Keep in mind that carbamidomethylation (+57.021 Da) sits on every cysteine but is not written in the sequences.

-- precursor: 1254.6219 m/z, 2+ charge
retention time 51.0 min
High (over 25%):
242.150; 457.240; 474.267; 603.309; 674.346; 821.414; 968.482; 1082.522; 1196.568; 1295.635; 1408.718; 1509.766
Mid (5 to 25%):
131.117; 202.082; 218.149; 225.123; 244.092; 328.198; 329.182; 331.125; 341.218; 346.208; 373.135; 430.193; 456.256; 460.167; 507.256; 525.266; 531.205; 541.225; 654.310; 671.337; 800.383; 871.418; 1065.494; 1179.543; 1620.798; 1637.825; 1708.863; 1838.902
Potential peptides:
#1 LQVSNEEAQTLVNNFFAEQQAK - confident
Molecular formula: C109H170N30O38
Precursor mass error: +0.0 ppm
Share of listed intensity explained: 93%
Observed mass: 2507.229 Da
Order not fixed by the main ion series: L1-Q2, S4-E6, A21-K22
Interpreted peaks:
| m/z | ion |
|---|---|
| 202.082 | int. SN |
| 218.149 | y2 |
| 225.123 | b2-17 |
| 242.150 | b2 |
| 244.092 | int. NE |
| 328.198 | y3-18 |
| 329.182 | y3-17 |
| 331.125 | int. SNE |
| 341.218 | b3 |
| 346.208 | y3 |
| 373.135 | int. NEE |
| 430.193 | int. VSNE |
| 456.256 | y4-18 |
| 457.240 | y4-17 |
| 460.167 | int. SNEE |
| 474.267 | y4 |
| 525.266 | b5-17 |
| 603.309 | y5 |
| 654.310 | b6-17 |
| 671.337 | b6 |
| 674.346 | y6 |
| 800.383 | b7 |
| 821.414 | y7 |
| 871.418 | b8 |
| 968.482 | y8 |
| 1065.494 | y9-17 |
| 1082.522 | y9 |
| 1179.543 | y10-17 |
| 1196.568 | y10 |
| 1295.635 | y11 |
| 1408.718 | y12 |
| 1509.766 | y13 |
| 1620.798 | y14-17 |
| 1637.825 | y14 |
| 1708.863 | y15 |

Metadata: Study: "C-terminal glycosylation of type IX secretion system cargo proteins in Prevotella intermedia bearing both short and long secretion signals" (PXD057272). The sample originates from Prevotella intermedia ATCC 25611 = DSM 20706. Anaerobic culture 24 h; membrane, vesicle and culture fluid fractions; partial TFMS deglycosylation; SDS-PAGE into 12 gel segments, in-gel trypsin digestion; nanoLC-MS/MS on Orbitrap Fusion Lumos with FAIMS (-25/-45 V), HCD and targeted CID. Sample conditions: strain: ATCC 25611; medium: brain-heart infusion and tryptic soy broth with hemin, vitamin K and cysteine; time: 24 h growth. The protease used was trypsin. Spectra were acquired on Orbitrap Fusion Lumos.